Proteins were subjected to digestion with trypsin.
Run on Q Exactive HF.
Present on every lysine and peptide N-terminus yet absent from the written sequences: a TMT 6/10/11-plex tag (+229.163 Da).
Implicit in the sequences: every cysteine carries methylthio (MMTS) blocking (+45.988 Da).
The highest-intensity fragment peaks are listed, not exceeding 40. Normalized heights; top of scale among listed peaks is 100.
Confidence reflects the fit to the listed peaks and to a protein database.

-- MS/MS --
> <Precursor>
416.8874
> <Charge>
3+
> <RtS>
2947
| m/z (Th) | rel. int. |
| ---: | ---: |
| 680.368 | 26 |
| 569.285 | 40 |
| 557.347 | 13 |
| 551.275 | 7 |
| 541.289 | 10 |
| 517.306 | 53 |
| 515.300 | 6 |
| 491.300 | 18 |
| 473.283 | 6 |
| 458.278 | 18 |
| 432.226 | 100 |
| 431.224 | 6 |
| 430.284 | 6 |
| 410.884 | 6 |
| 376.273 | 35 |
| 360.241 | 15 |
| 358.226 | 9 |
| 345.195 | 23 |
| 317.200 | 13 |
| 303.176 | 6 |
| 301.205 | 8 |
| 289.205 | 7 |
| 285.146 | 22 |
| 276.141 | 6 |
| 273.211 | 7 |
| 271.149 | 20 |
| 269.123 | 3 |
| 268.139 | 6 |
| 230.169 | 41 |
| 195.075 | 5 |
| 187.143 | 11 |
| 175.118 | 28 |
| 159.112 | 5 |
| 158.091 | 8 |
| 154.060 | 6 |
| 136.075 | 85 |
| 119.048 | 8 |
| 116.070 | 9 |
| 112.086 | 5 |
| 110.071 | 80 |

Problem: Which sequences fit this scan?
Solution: {"SDHYTIQR": "near certain, 99%"}

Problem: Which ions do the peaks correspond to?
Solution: 432.226 -> b2; 136.075 -> imm(Y); 110.071 -> imm(H); 517.306 -> y4; 230.169 -> cleaved tag; 569.285 -> b3; 175.118 -> y1; 680.368 -> y5; 285.146 -> b3^2; 317.200 -> b1; 541.289 -> a3; 158.091 -> y1-17; 289.205 -> a1; 551.275 -> b3-18; 303.176 -> y2; 276.141 -> b3-18^2; 410.884 -> prec-18^3; 112.086 -> imm(R-17)